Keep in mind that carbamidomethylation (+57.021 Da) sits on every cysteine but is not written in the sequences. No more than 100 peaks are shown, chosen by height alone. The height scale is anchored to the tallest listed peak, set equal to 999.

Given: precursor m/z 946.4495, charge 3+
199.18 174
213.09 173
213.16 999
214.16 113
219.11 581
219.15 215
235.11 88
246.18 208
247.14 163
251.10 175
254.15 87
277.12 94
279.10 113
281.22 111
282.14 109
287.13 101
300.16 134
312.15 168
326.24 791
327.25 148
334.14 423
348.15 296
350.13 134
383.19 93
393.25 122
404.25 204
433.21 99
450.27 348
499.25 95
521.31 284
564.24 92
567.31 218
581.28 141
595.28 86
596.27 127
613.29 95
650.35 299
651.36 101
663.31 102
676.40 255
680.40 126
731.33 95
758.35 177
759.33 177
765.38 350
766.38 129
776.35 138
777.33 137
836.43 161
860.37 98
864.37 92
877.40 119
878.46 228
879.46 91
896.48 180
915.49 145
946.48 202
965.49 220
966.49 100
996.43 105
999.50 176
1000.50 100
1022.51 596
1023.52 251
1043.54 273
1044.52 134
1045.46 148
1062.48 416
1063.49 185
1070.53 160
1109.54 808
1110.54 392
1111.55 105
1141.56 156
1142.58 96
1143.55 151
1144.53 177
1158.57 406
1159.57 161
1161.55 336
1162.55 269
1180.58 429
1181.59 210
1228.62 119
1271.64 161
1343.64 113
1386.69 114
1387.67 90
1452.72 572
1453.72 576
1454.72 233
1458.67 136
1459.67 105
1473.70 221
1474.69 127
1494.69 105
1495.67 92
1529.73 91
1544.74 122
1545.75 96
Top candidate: EGLAQNYTGQVFADYASGSLDEAGFVK (confidence 0.99)
PTMs: none
Formula: C126H185N31O44
Calculated mass: 2836.3192 Da
Mass error: +2.6 ppm
Matched intensity: 47%
Bonds covered: 21 of 26
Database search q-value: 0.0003
Residues the ladder does not order: E1-L3, A4-Q5, G9-Q10, V26-K27
Peak assignments:
mz,ion
1109.54,y11+
1022.51,y10+
1180.58,y12+
334.14,int(FAD)
1062.48,b10+
1110.54,y11+ isotope
765.38,y7+
450.27,y4+
1161.55,b11+
650.35,y6+
521.31,y5+
1162.55,b11+ isotope
1023.52,y10+ isotope
878.46,y8+
965.49,y9+
1181.59,y12+ isotope
246.18,y2+
1063.49,b10+ isotope
1144.53,b11-NH3+
759.33,b7-NH3+
758.35,b7-H2O+
1143.55,b11-H2O+
1045.46,b10-NH3+
776.35,b7+
1458.67,y14+
350.13,int(ADY)
300.16,b3+
766.38,y7+ isotope
596.27,b6-NH3+
393.25,y3+
877.40,b8+
1343.64,y13+
282.14,b3-H2O+
1494.69,b14+
1111.55,y11+ 2nd isotope
1459.67,y14+ isotope
651.36,y6+ isotope
287.13,int(TGQ)
433.21,int(VFAD)
860.37,b8-NH3+
499.25,b5+
613.29,b6+
383.19,y7++
1529.73,y15+
879.46,y8+ isotope
595.28,b6-H2O+

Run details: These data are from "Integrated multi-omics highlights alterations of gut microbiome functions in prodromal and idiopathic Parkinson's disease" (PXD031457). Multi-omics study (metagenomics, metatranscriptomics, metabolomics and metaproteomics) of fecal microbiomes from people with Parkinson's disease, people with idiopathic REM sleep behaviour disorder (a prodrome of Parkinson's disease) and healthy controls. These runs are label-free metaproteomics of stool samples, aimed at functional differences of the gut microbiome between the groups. Fecal proteins reduced (DTT), alkylated (iodoacetamide), SP3 bead clean-up, trypsin digestion, two peptide elution fractions; nanoLC on Acclaim PepMap C18 coupled via TriVersa NanoMate to Q Exactive HF, full MS 350-1550 m/z at 120,000 resolution, label-free. Digest: trypsin. MS instrument: Q Exactive HF.